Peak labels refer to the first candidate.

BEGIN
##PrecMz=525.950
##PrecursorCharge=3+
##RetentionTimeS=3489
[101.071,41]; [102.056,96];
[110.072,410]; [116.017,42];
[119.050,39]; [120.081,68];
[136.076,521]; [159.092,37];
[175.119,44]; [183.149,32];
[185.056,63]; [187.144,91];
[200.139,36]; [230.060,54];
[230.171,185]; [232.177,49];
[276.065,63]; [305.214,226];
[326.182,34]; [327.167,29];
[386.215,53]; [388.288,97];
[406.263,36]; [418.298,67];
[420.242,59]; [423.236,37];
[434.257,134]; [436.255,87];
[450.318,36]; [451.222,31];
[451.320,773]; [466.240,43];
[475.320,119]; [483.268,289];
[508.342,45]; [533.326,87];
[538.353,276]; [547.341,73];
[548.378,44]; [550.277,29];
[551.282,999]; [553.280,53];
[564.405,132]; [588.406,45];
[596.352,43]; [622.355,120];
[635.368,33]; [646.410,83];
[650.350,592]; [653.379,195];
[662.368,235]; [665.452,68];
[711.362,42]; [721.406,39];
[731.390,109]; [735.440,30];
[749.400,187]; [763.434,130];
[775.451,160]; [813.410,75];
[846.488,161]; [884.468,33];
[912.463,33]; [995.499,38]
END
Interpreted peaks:
m/z 305.214: cleaved tag
m/z 436.255: b1+
m/z 451.320: y1+
m/z 538.353: y2+
m/z 551.282: b2+
m/z 622.355: a3+
m/z 635.368: y3-H2O+
m/z 650.350: b3+
m/z 653.379: y3+
m/z 735.440: a4+
m/z 763.434: b4+
m/z 813.410: y4+
Shortlist:
#1 (tmtpro)-MDVLC(cam)DSK(tmtpro) 99%
Modifications: a TMTpro tag on the N-terminus, carbamidomethylation on C5 and a TMTpro tag on K8
Calculated mass: 1574.8293 Da
Matched intensity: 43%
Backbone bonds with an ion: 7 of 7
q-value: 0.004

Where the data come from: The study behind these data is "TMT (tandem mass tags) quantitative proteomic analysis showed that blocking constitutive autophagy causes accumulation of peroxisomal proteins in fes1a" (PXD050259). The sample material stems from Arabidopsis thaliana. The sample: material: seedlings; medium: MS solid medium. The proteins were cleaved with trypsin. Fragmentation was carried out by HCD, with Q Exactive HF as the instrument.